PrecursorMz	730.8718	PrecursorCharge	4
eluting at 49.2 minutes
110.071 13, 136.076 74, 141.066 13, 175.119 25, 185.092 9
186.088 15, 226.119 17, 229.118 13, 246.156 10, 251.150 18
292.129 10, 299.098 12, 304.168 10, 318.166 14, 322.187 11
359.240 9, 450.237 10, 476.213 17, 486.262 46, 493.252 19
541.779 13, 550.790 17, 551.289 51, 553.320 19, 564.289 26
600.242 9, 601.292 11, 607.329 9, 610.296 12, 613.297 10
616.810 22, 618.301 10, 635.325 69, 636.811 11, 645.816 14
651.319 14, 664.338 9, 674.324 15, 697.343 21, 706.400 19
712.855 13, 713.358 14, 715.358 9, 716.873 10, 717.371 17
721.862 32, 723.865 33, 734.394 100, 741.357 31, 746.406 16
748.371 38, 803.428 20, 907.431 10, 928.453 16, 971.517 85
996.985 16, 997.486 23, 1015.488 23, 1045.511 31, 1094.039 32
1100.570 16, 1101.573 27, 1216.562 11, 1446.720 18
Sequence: LHAQNAVPPPSAYQPSYQPAGPSHHLR 99%
Chemical formula: C131H194N40O37; Precursor error: +1.8 ppm; Bonds covered: 12 of 26; Species: Phaffia rhodozyma; Order not shown by the fragments: L1-H2, Q4-N5, P10-Q14, P15-Q18, P19-A20, P22-L26
Fragment ions: 110.071: immonium H, 136.076: immonium Y, 175.119: y1+, 185.092: int(PS), 186.088: int(NA), 226.119: int(QP), 251.150: b2+, 292.129: int(YQ), 318.166: b6++, 322.187: b3+, 450.237: int(PPPSA), 476.213: int(YQPS), 486.262: y9++, 541.779: y10-NH3++, 564.289: b5+, 607.329: a6+, 613.297: int(PPPSAY), 618.301: b6-NH3+, 635.325: b6+, 697.343: y19+++, 706.400: a7+, 715.358: y13-NH3++, 717.371: b7-NH3+, 723.865: y13++, 734.394: b7+, 746.406: y6+, 803.428: y7+, 971.517: y9+, 996.985: y18++, 997.486: y18++ iso1, 1015.488: b19-NH3++, 1045.511: y19++, 1094.039: y20++, 1446.720: y13+

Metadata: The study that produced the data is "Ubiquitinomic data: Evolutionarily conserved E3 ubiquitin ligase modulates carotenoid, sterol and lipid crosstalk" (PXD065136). Sample species: Phaffia rhodozyma. Sample conditions: strain: CBS 6938; genotype: wild type; material: cells; time: 12 h culture; extract: K-ε-GG ubiquitin remnant peptide enrichment. Cleaved with trypsin. Acquired on Q Exactive HF-X with HCD.